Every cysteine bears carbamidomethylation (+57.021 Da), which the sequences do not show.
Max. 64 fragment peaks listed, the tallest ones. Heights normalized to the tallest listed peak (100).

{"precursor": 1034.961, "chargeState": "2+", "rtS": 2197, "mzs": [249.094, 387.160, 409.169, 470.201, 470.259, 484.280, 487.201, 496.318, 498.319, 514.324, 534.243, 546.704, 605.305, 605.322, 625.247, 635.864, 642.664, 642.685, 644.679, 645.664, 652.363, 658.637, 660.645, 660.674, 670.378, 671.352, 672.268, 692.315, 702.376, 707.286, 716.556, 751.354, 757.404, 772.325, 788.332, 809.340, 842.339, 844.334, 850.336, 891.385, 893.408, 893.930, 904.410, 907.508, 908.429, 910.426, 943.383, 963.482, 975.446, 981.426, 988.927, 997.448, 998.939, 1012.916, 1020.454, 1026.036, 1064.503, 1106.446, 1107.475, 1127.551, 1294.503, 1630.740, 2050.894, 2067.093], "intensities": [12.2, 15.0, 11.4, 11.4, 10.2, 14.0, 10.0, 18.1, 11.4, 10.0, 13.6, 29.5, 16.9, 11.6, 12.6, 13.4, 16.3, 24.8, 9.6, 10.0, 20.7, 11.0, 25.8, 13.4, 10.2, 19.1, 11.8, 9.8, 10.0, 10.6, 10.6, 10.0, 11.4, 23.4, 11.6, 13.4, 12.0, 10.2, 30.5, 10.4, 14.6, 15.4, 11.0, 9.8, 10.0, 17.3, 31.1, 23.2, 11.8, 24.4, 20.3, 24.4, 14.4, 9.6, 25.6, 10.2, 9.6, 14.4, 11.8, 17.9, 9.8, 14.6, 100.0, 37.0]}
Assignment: IVVTTSSSGMYGNFGQSNYG
Certainty: very likely
Modified residues: none
Elemental formula: C89H133N23O32S
Matched intensity: 16%
Measured neutral mass: 2067.907 Da
Stretches of unproven order: I1-T5, G9-M10, G12-N13, G15-G20
Assignments: 496.318 is b5-H2O, 514.324 is b5, 625.247 is y6, 670.378 is b7-H2O, 757.404 is b8-H2O, 772.325 is y7, 943.383 is y9, 963.482 is b10, 1106.446 is y10, 1294.503 is y12

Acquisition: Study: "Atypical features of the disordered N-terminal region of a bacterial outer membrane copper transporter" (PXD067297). Species: Caulobacter vibrioides NA1000. Experimental condition: strain: NA1000; medium: PYE. The protease here was trypsin. MS used: timsTOF Pro.